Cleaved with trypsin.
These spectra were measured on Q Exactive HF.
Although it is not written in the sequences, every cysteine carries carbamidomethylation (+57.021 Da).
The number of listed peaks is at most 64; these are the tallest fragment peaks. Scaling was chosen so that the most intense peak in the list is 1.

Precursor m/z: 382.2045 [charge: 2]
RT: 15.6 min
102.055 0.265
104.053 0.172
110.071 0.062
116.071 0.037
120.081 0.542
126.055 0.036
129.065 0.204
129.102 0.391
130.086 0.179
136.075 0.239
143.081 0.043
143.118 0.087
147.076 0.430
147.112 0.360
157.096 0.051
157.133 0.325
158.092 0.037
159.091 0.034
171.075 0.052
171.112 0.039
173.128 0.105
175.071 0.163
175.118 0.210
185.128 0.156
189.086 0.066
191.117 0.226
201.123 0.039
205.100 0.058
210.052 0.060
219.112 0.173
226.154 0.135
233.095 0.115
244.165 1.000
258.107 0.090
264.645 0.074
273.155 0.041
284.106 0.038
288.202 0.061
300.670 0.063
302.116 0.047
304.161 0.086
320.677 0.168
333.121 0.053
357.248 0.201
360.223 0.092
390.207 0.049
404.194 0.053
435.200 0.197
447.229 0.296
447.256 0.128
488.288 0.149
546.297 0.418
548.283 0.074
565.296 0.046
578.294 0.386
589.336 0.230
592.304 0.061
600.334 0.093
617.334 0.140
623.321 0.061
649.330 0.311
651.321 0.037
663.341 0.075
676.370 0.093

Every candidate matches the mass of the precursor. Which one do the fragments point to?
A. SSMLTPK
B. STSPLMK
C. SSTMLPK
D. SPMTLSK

C, which is SSTMLPK.

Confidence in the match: 0.99
Interpreted peaks:
- M immonium, 104.05
- y1-H2O, 129.10
- y1-NH3, 130.09
- a2, 147.08
- y1, 147.11
- b2, 175.07
- y2-H2O, 226.15
- y2, 244.17
- b3-H2O, 258.11
- y3, 357.25
- y4, 488.29
- y5, 589.34
- y6, 676.37